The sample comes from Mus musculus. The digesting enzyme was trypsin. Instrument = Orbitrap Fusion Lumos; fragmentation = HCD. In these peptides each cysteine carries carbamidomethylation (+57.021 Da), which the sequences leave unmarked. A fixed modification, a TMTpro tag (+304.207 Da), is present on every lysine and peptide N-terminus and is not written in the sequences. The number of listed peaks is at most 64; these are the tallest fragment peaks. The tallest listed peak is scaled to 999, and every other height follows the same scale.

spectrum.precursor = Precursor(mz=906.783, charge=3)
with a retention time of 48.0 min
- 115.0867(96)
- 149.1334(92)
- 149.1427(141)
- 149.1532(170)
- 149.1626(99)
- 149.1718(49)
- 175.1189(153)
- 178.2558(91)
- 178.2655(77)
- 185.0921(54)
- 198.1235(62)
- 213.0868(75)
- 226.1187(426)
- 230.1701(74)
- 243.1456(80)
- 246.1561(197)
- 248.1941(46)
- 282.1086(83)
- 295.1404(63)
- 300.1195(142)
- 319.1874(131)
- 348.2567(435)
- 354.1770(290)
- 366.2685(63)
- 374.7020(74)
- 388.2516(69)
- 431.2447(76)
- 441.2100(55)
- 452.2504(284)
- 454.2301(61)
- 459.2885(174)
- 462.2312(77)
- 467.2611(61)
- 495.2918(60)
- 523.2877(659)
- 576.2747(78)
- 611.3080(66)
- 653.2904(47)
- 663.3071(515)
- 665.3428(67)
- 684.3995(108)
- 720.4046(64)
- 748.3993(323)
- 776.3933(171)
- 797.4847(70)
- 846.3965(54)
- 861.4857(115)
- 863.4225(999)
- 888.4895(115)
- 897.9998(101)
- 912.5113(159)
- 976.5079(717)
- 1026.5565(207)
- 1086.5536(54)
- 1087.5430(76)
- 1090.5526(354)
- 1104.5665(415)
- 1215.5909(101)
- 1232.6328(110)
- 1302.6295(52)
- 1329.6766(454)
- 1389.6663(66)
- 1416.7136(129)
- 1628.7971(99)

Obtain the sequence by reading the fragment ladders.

A precursor at m/z 906.783 with charge 3+ means a neutral mass of 2717.327 Da.

y ions read from the C-terminal end; the starting point is water plus a proton (19.018):
y1 175.1189: +156.1011 = R
y2 246.1561: +71.0372 = A
y4 462.2312: +216.0751 = possibly D + T, or E + S
y5 576.2747: +114.0435 = N
y6 663.3071: +87.0324 = S
y7 776.3933: +113.0862 = L/I
y8 863.4225: +87.0292 = S
y10 1104.5665: +241.1440 = possibly L/I + Q
y11 1232.6328: +128.0663 = Q
y12 1329.6766: +97.0438 = P
y13 1416.7136: +87.0370 = S
y15 1628.7971: +212.0835 = possibly D + P
Remaining mass between the last y ion and MH+: 1089.54 = a stretch of undetermined residues

b ladder, starting at 1.007 for a proton, read from the N-terminus:
b1 452.2504: +451.2431 = M(+15.99) with the terminal +304.21
b2 523.2877: +71.0373 = A
b4 748.3993: +225.1116 = possibly P + Q
b5 861.4857: +113.0864 = L/I
b6 976.5079: +115.0222 = D
b7 1090.5526: +114.0447 = N
b9 1302.6295: +212.0769 = possibly D + P
b10 1389.6663: +87.0368 = S

These steps get as far as M[Oxidation]A{225.1116}LDN{212.0769}SPQ{241.1440}SLSN{216.0751}AR, leaving the gaps open. I and L are not distinguished.

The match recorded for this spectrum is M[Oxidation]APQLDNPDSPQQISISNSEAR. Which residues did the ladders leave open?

Gap 225.1116 -> PQ (225.111)
Gap 212.0769 -> PD (212.080)
Gap 241.1440 -> QI (241.143)
Gap 216.0751 -> SE (216.075)
The whole peptide comes to 2717.325 Da, against 2717.327 measured.

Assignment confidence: 0.99
Peaks accounted for: y8 = 863.4225, b6 = 976.5079, b2 = 523.2877, y6 = 663.3071, y12 = 1329.6766, int. PQ = 226.1187, y10 = 1104.5665, b7 = 1090.5526, b4 = 748.3993, int. PQQ = 354.1770, b1 = 452.2504, b7-CH4SO = 1026.5565, y2 = 246.1561, b2-CH4SO = 459.2885, y7 = 776.3933, b6-CH4SO = 912.5113, y1 = 175.1189, int. PDS = 300.1195, y13 = 1416.7136, b5 = 861.4857, y11 = 1232.6328, b4-CH4SO = 684.3995, y11-NH3 = 1215.5909, y15 = 1628.7971, int. PDS-H2O = 282.1086, y5 = 576.2747, y4 = 462.2312, y10-NH3 = 1087.5430, int. PD = 213.0868, b5-CH4SO = 797.4847, y12++ = 665.3428, b10 = 1389.6663, a4 = 720.4046, int. PQ-CO = 198.1235, int. PQQI = 467.2611, int. PQLD = 454.2301, a2 = 495.2918, int. SPQQ = 441.2100, y10-H2O = 1086.5536, y8-NH3 = 846.3965, int. SP = 185.0921, b9 = 1302.6295, int. PDSPQQ = 653.2904